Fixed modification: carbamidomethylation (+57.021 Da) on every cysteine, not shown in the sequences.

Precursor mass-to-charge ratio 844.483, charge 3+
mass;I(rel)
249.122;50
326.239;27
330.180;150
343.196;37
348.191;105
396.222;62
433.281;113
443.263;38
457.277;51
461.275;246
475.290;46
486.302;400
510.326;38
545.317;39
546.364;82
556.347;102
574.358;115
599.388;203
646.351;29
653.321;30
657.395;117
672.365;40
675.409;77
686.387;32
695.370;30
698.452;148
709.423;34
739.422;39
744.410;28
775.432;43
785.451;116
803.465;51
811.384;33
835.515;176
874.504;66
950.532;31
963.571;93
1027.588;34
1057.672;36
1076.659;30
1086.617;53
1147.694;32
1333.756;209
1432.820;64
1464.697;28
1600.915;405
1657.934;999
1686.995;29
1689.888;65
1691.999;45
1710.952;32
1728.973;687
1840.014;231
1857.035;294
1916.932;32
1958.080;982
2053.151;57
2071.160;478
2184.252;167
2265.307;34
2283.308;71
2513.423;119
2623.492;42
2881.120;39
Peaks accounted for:
* 486.302 = y4
* 599.388 = y5 +I
* 698.452 = y6 +V
* 835.515 = y7 +H
* 963.571 = y8 +Q
* 1076.659 = y9 +L
* 1147.694 = y10 +A
* 1333.756 = y12 +GE
* 1432.820 = y13 +V
* 1600.915 = y15 +PA
* 1657.934 = y16 +G
* 1728.973 = y17 +A
* 1857.035 = y18 +Q
* 1958.080 = y19 +T
* 2071.160 = y20 +L
* 2184.252 = y21 +L
* 2283.308 = y22 +V
* 249.122 = b2 +FT
* 348.191 = b3 +V
* 461.275 = b4 +L
* 574.358 = b5 +L
* 675.409 = b6 +T
* 803.465 = b7 +Q
* 874.504 = b8 +A
* 1710.952 = y17-H2O
* 1840.014 = y18-NH3
* 2053.151 = y20-H2O
* 2265.307 = y22-H2O
* 330.180 = b3-H2O
* 443.263 = b4-H2O
* 556.347 = b5-H2O
* 657.395 = b6-H2O
* 785.451 = b7-H2O
* 433.281 = a4
* 546.364 = a5
* 343.196 = internal LTQ
Interpretation: FTVLLTQAGPAVGEALQHVIPTLR - confident, 99%
Modified residues: none
Formula: C116H191N31O32
Monoisotopic mass: 2530.4271 Da
Intensity explained: 86%
Organism: Mus musculus

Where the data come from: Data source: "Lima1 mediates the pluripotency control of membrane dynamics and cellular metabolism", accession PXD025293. Sample: Mus musculus. Sample conditions: treatment: proximity-dependent biotinylation of Lima1 interactors; extract: anti-biotin antibody enrichment of biotinylated peptides. Digestion enzyme: trypsin. The instrument used was timsTOF Pro. Note that fragments of known charge are reported as if singly charged.